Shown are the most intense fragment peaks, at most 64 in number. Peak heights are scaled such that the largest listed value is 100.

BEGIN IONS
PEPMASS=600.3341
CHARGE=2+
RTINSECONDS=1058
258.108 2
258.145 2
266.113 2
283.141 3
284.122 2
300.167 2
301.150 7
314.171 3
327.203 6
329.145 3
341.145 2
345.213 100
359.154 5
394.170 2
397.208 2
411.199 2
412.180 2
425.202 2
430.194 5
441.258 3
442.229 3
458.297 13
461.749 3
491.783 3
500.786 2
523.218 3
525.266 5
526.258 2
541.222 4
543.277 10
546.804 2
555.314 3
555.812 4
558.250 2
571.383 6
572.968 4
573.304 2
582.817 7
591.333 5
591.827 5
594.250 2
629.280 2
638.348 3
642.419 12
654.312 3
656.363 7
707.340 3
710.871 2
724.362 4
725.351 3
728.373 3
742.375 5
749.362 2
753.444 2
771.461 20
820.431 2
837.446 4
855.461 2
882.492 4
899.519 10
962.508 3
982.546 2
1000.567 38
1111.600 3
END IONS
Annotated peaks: 345.213 y(3) | 458.297 y(4) | 571.383 y(5) | 642.419 y(6) | 771.461 y(7) | 899.519 y(8) | 1000.567 y(9) | 500.786 y(9)++ | 301.150 b(3) | 558.250 b(5) | 742.375 b(7) | 855.461 b(8) | 327.203 y(3)-H2O | 753.444 y(7)-H2O | 882.492 y(8)-NH3 | 441.258 y(8)-H2O++ | 491.783 y(9)-H2O++ | 1111.600 y(10)-NH3 | 555.812 y(10)-H2O++ | 283.141 b(3)-H2O | 284.122 b(3)-NH3 | 411.199 b(4)-H2O | 412.180 b(4)-NH3 | 541.222 b(5)-NH3 | 724.362 b(7)-H2O | 725.351 b(7)-NH3 | 837.446 b(8)-H2O | 591.333 prec-H2O++ | 591.827 prec-NH3++ | 258.108 QE internal | 314.171 EAL internal | 329.145 QEA internal | 341.145 TQE-H2O internal | 359.154 TQE internal | 430.194 TQEA internal | 442.229 QEAL internal
Hits: {"AQTQEALIPTK": 0.99}
Precursor mass error: -1.8 ppm
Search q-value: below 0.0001
Protein match: Acetyl-coenzyme A synthetase (acsA, Q1D030)
Protein positions: 2-12
Organism: Myxococcus xanthus
Neutral mass: 1198.654 Da
Order not shown by the fragments: A1-Q2, P9-K11

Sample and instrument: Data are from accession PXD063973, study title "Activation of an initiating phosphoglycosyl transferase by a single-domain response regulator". The sample derives from Myxococcus xanthus DK 1622. Sample conditions: strain: DK1622 background; material: cells. The sample was digested using trypsin. The fragmentation method was HCD, and the measurements were made on Orbitrap Exploris 480.